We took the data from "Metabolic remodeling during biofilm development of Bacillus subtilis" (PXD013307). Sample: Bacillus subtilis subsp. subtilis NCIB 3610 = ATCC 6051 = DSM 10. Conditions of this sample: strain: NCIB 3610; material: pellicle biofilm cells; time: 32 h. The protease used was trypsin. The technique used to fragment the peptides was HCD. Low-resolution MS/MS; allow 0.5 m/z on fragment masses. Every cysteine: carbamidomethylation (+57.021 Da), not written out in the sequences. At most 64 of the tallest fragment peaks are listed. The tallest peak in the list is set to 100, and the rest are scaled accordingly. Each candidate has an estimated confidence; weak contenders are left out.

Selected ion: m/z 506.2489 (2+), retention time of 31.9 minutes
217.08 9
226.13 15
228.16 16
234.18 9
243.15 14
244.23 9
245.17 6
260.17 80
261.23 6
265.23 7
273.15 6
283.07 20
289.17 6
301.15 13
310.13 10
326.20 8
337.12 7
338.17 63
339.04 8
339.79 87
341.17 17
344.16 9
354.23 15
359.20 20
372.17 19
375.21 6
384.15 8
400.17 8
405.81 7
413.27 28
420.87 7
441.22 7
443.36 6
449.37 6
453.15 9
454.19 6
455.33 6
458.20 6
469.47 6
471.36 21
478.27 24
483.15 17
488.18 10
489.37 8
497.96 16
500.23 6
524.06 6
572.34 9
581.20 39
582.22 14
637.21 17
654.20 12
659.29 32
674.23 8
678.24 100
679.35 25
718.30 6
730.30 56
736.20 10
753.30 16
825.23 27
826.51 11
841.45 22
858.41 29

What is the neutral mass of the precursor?
Mass (neutral) 1010.483 Da, computed as (m/z − 1.00728) × 2.

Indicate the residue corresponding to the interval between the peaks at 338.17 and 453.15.
The step is 114.98; aspartate (D) has residue mass 115.03 and matches it.

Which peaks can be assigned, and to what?
338.17 y2, 453.15 y3, 524.06 y4, 581.20 y5, 678.24 y6, 339.79 y6++, 825.23 y7, 488.18 b5, 674.23 b7, 413.27 y7++ or b4-H2O, 582.22 y5 M+1, 679.35 y6 M+1

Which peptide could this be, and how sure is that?
SVFPGADYR [99%]

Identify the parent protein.
Glycerate kinase (glxK, P42100), residues 29 to 37.

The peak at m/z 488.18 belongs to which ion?
Peak m/z 488.18 -> b5: the first 5 residues (SVFPG), charge 1+.